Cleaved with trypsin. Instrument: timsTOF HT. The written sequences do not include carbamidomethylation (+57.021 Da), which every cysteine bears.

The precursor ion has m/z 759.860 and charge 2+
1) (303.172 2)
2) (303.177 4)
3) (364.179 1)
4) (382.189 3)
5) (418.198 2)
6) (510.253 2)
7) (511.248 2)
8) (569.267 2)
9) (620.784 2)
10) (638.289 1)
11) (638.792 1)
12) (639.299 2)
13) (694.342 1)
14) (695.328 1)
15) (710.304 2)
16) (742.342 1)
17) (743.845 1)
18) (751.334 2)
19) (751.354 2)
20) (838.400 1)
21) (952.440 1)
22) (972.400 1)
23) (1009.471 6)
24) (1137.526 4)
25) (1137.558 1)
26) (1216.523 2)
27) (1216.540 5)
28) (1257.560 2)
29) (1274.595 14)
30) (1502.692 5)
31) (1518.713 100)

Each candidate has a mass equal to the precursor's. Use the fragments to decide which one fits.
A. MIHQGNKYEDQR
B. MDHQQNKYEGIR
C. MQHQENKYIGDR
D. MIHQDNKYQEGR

Choice A (MIHQGNKYEDQR).

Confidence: almost certain, 99%
Peak annotations: precursor = 1518.713, y10 = 1274.595, y8 = 1009.471, b10 = 1216.540, y2 = 303.177, y9 = 1137.526, b3 = 382.189, precursor-NH3 2+ = 751.354, y5 = 710.304, y9 2+ = 569.267, y10-NH3 = 1257.560, b4 = 510.253, y3 = 418.198, y11 2+ = 694.342, y7 = 952.440, y6 = 838.400, b3-H2O = 364.179